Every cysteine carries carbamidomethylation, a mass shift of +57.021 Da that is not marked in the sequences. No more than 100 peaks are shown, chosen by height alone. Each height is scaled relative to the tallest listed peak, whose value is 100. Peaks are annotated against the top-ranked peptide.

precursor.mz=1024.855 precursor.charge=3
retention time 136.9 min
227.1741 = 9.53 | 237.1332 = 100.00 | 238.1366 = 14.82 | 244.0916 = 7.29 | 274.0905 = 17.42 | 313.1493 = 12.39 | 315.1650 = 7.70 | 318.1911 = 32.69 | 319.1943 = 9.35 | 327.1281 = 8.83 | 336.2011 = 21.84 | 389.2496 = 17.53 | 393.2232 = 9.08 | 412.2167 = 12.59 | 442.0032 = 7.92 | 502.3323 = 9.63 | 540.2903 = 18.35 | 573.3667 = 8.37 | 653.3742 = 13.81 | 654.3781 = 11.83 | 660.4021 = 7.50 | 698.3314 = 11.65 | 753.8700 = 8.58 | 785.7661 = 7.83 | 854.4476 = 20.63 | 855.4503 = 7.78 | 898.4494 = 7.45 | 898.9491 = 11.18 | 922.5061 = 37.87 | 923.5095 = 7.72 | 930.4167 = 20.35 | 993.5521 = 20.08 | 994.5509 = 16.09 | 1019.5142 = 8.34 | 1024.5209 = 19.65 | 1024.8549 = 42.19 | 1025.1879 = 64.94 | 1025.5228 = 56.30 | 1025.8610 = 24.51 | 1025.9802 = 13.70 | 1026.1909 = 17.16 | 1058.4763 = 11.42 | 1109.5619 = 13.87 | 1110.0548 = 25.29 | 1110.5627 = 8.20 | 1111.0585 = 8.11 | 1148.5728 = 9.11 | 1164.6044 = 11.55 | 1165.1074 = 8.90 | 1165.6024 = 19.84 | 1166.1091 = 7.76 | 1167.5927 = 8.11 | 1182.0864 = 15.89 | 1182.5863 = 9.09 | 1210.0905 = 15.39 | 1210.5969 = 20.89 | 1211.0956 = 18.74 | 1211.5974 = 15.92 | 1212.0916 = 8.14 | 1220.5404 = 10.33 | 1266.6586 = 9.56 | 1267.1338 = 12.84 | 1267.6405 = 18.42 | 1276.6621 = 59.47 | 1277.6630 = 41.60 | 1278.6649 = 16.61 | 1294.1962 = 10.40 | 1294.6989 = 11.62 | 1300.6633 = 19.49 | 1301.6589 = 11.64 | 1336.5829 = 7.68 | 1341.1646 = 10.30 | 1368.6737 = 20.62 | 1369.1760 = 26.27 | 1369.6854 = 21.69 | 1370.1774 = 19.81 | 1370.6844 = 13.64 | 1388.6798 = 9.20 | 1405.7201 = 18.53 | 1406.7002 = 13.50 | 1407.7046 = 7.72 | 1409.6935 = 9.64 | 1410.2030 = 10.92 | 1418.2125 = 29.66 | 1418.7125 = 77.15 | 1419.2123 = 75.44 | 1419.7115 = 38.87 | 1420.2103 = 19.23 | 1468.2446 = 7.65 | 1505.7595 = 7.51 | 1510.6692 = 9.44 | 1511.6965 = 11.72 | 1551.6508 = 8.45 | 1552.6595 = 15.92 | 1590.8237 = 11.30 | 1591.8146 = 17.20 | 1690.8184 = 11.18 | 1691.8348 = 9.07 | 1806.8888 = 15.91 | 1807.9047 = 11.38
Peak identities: 389.2496 y4 | 502.3323 y5 | 573.3667 y6 | 660.4021 y7 | 993.5521 y9 | 1276.6621 y12 | 1405.7201 y13 | 1590.8237 y15 | 1806.8888 y17 | 1109.5619 y21(2+) | 1210.0905 y24(2+) | 1368.6737 y27(2+) | 1418.2125 y28(2+) | 237.1332 b2 | 336.2011 b3 | 393.2232 b4 | 540.2903 b5 | 653.3742 b6 | 854.4476 b9 | 898.4494 b18(2+) | 1388.6798 y13-NH3 | 318.1911 b3-H2O | 1148.5728 b12-H2O | 1024.5209 parent(3+) | 313.1493 int(PSQ) | 315.1650 int(SQV) | 412.2167 int(PSQV) | 238.1366 b2 isotope | 319.1943 b3-H2O isotope | 654.3781 b6 isotope | 855.4503 b9 isotope | 898.9491 b18(2+) isotope | 994.5509 y9 isotope | 1024.8549 parent(3+) isotope | 1025.1879 parent(3+) 2nd isotope | 1025.5228 parent(3+) 3rd isotope | 1110.0548 y21(2+) isotope | 1110.5627 y21(2+) 2nd isotope | 1111.0585 y21(2+) 3rd isotope | 1210.5969 y24(2+) isotope | 1211.0956 y24(2+) 2nd isotope | 1211.5974 y24(2+) 3rd isotope | 1277.6630 y12 isotope | 1278.6649 y12 2nd isotope | 1369.1760 y27(2+) isotope | 1369.6854 y27(2+) 2nd isotope | 1370.1774 y27(2+) 3rd isotope | 1418.7125 y28(2+) isotope | 1419.2123 y28(2+) 2nd isotope | 1419.7115 y28(2+) 3rd isotope | 1591.8146 y15 isotope | 1807.9047 y17 isotope
Matches:
  HVVGFLGGSPSQVSEGKEPADFWSALGGKK with an M+1 precursor: 90%
Molecular formula: C139H211N37O42
Intensity explained: 68%
Bond coverage: 15 of 29
Protein match: Scinderin like b (scinlb, A0A671XT38)
Residues: 620-649
Measured neutral mass: 3071.543 Da (M+1 peak)
Order taken from the database: H1-V2, G7-S9, P10-V13, S14-E15, G16-K17, P19-D21, F22-W23, G27-K30

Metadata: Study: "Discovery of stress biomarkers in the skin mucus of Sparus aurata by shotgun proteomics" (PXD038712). Sample from Sparus aurata. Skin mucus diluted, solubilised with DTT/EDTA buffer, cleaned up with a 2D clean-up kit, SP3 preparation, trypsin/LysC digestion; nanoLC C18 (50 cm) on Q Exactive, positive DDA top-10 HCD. Conditions of this sample: material: skin mucus; treatment: hypoxia. Protease used: trypsin. Spectra were acquired on Q Exactive.